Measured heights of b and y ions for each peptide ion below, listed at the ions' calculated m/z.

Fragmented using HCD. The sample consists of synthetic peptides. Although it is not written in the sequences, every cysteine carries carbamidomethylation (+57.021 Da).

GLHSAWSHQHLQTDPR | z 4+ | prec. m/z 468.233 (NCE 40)
171.113 <19> <b2>, 175.119 <207> <y1>, 272.172 <999> <y2>, 308.172 <52> <b3>, 387.199 <7> <y3>, 395.204 <24> <b4>, 466.241 <22> <b5>, 488.246 <18> <y4>
502.738 <13> <b9^2+>, 571.268 <32> <b10^2+>, 616.305 <25> <y5>, 652.320 <12> <b6>, 729.389 <13> <y6>, 739.352 <10> <b7>, 866.448 <12> <y7>, 876.411 <9> <b8>
1004.470 <14> <b9>

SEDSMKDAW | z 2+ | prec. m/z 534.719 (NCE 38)
205.097 <412> <y1>, 217.082 <999> <b2>, 276.134 <67> <y2>, 332.109 <174> <b3>, 391.161 <30> <y3>, 419.141 <88> <b4>, 519.256 <389> <y4>, 550.181 <15> <b5>
650.297 <86> <y5>, 678.276 <10> <b6>, 737.329 <93> <y6>, 793.303 <98> <b7>, 852.356 <66> <y7>, 864.340 <44> <b8>

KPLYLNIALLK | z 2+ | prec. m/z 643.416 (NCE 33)
147.113 <999> <y1>, 226.155 <450> <b2>, 260.197 <799> <y2>, 339.239 <268> <b3>, 365.218 <34> <b6^2+>, 373.281 <293> <y3>, 421.760 <111> <b7^2+>, 444.318 <205> <y4>
457.279 <156> <b8^2+>, 502.302 <169> <b4>, 557.402 <80> <y5>, 579.368 <784> <y10^2+>, 671.445 <226> <y6>, 729.429 <181> <b6>, 784.529 <279> <y7>, 842.513 <203> <b7>
913.551 <428> <b8>, 947.592 <633> <y8>, 1026.635 <431> <b9>, 1060.677 <380> <y9>, 1139.719 <141> <b10>, 1157.729 <656> <y10>

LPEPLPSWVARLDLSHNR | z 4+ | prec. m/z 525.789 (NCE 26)
211.144 <335> <b2>, 213.614 <42> <y3^2+>, 257.130 <33> <y4^2+>, 289.162 <29> <y2>, 313.672 <109> <y5^2+>, 340.187 <195> <b3>, 394.223 <44> <y10^3+>, 426.221 <71> <y3>
437.239 <73> <b4>, 456.249 <88> <y11^3+>, 485.260 <13> <y12^3+>, 513.253 <44> <y4>, 517.611 <791> <y13^3+>, 541.297 <262> <y9^2+>, 550.324 <141> <b5>, 555.306 <101> <y14^3+>
587.657 <705> <y15^3+>, 590.831 <407> <y10^2+>, 626.337 <40> <y5>, 630.671 <67> <y16^3+>, 663.022 <195> <y17^3+>, 683.871 <236> <y11^2+>, 727.387 <194> <y12^2+>, 734.408 <65> <b7>
737.906 <94> <b13^2+>, 775.913 <999> <y13^2+>, 794.448 <12> <b14^2+>, 832.455 <51> <y14^2+>, 880.981 <186> <y15^2+>, 920.488 <38> <b8>

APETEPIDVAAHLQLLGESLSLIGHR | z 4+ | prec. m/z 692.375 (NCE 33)
169.097 <208> <b2>, 175.119 <197> <y1>, 298.140 <194> <b3>, 312.178 <107> <y2>, 341.703 <200> <y6^2+>, 369.199 <701> <y3>, 482.283 <702> <y4>, 528.230 <225> <b5>
595.367 <497> <y5>, 682.399 <999> <y6>, 736.873 <263> <b14^2+>, 793.415 <269> <b15^2+>, 795.484 <121> <y7>, 849.957 <157> <b16^2+>, 882.516 <244> <y8>, 1068.580 <330> <y10>
1120.131 <116> <y21^2+>

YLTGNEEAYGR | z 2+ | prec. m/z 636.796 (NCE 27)
175.119 <22> <y1>, 232.140 <134> <y2>, 277.155 <564> <b2>, 362.667 <1> <y6^2+>, 378.202 <112> <b3>, 395.204 <133> <y3>, 419.688 <31> <y7^2+>, 435.224 <12> <b4>
448.199 <8> <y8^2+>, 466.241 <191> <y4>, 498.723 <263> <y9^2+>, 549.267 <12> <b5>, 555.265 <78> <y10^2+>, 595.283 <225> <y5>, 678.309 <10> <b6>, 724.326 <130> <y6>
807.352 <5> <b7>, 838.369 <113> <y7>, 878.389 <17> <b8>, 895.390 <347> <y8>, 996.438 <999> <y9>, 1041.452 <4> <b9>, 1098.474 <1> <b10>, 1109.522 <50> <y10>

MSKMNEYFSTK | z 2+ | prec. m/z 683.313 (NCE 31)
147.113 <224> <y1>, 219.080 <94> <b2>, 248.160 <195> <y2>, 335.193 <340> <y3>, 347.175 <159> <b3>, 478.215 <170> <b4>, 482.261 <224> <y4>, 574.276 <724> <y9^2+>
592.258 <44> <b5>, 617.792 <619> <y10^2+>, 645.324 <261> <y5>, 721.301 <65> <b6>, 774.367 <153> <y6>, 884.364 <55> <b7>, 888.410 <607> <y7>, 1019.450 <999> <y8>
1031.432 <36> <b8>, 1118.464 <22> <b9>, 1147.545 <195> <y9>, 1234.577 <225> <y10>

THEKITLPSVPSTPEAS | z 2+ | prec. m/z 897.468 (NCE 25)
106.050 <7> <y1>, 239.114 <78> <b2>, 306.130 <21> <y3>, 368.156 <68> <b3>, 403.182 <747> <y4>, 496.251 <44> <b4>, 504.230 <92> <y5>, 553.814 <46> <b10^2+>
602.340 <17> <b11^2+>, 609.336 <90> <b5>, 645.856 <18> <b12^2+>, 688.315 <999> <y7>, 696.380 <48> <b13^2+>, 710.383 <100> <b6>, 787.383 <58> <y8>, 809.428 <74> <b15^2+>
823.467 <736> <b7>, 844.946 <111> <b16^2+>, 920.520 <38> <b8>, 971.468 <471> <y10>, 1007.552 <34> <b9>, 1084.552 <39> <y11>, 1106.620 <838> <b10>, 1203.673 <26> <b11>
1290.705 <42> <b12>, 1391.753 <291> <b13>, 1555.821 <40> <y15>